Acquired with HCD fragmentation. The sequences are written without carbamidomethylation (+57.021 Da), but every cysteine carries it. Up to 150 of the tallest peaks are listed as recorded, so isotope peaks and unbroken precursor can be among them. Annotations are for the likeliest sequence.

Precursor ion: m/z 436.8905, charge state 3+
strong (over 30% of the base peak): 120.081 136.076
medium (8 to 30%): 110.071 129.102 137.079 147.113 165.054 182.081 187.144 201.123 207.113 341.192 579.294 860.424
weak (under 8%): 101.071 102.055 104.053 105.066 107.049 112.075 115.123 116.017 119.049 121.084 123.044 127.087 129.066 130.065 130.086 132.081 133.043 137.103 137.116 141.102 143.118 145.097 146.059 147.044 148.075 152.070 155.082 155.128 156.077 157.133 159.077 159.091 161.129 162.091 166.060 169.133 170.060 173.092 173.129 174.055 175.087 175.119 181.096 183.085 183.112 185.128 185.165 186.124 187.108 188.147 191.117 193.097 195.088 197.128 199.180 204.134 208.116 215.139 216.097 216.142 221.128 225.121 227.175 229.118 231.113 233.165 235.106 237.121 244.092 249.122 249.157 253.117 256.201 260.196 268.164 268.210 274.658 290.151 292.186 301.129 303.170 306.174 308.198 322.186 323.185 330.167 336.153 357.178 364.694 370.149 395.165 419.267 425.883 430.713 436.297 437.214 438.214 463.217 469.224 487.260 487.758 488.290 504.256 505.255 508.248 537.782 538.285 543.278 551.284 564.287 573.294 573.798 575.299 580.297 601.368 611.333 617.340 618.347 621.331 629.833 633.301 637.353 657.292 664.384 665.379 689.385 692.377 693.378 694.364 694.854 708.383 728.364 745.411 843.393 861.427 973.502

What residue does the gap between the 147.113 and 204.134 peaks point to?
The distance between the peaks is 57.021, which fits the residue mass of glycine (G), 57.021.

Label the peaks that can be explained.
y(1) +K (147.113), y(2) +G (204.134), y(3) +H (341.192), y(4) +Y (504.256), y(5) +I (617.340), y(7) +DQ (860.424), y(7)^2 (430.713), y(8) +L (973.502), y(8)^2 (487.260), y(9)^2 +T (537.782), b(2) +YA (235.106), b(3) +T (336.153), y(1)-H2O (129.102), y(1)-NH3 (130.086), y(2)-H2O (186.124), y(2)-NH3 (187.108), y(7)-NH3 (843.393), a(2) (207.113), int. TLD (330.167), int. LDQ (357.178), immonium Q (101.071), immonium H (110.071), immonium Y (136.076), immonium Y M+1 (137.079), a(2) M+1 (208.116), y(8)^2 M+1 (487.758), y(4) M+1 (505.255), y(9)^2 M+1 (538.285), y(5) M+1 (618.347), y(7) M+1 (861.427)

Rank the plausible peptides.
- YATLDQIYHGK, 0.99

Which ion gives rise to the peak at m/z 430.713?
The signal at m/z 430.713 is annotated y(7)^2: the last 7 residues (DQIYHGK), charge 2+.

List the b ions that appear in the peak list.
b2 and b3.